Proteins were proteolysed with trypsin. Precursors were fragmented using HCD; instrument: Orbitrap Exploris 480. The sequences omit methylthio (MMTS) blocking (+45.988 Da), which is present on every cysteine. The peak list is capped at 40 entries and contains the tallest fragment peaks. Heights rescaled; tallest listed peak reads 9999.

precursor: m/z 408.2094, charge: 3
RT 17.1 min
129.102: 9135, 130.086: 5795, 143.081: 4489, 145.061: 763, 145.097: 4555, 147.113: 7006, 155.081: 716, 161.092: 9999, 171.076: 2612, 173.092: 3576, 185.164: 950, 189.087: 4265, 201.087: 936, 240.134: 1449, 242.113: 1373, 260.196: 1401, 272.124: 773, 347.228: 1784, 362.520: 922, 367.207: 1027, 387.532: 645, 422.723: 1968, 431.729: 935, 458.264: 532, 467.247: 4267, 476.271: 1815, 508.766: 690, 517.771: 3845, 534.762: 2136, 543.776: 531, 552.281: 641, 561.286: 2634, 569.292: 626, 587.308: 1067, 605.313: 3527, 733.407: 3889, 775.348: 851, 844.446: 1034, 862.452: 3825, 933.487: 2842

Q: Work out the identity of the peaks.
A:
| m/z | ion |
|---|---|
| 147.113 | y1 |
| 260.196 | y2 |
| 347.228 | y3 |
| 476.271 | y4 |
| 605.313 | y5 |
| 733.407 | y6 |
| 367.207 | y6^2 |
| 862.452 | y7 |
| 431.729 | y7^2 |
| 933.487 | y8 |
| 467.247 | y8^2 |
| 517.771 | y9^2 |
| 561.286 | y10^2 |
| 189.087 | b2 |
| 129.102 | y1-H2O |
| 130.086 | y1-NH3 |
| 458.264 | y4-H2O |
| 587.308 | y5-H2O |
| 844.446 | y7-H2O |
| 422.723 | y7-H2O^2 |
| 508.766 | y9-H2O^2 |
| 552.281 | y10-H2O^2 |
| 171.076 | b2-H2O |
| 272.124 | b3-H2O |
| 161.092 | a2 |
| 145.097 | TA-CO internal |
| 155.081 | TA-H2O internal |
| 173.092 | TA internal |
| 201.087 | AE internal |

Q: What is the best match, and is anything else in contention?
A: TSTAEKEESLK
Chance of being right: 99%

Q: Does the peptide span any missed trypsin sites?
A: 1 missed: after K6.

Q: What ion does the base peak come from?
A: Ion a2 is the peak at m/z 161.092: the first 2 residues (TS), charge 1+, minus CO.

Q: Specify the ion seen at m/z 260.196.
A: Assignment for m/z 260.196: y2, i.e. the last 2 residues (LK), charge 1+.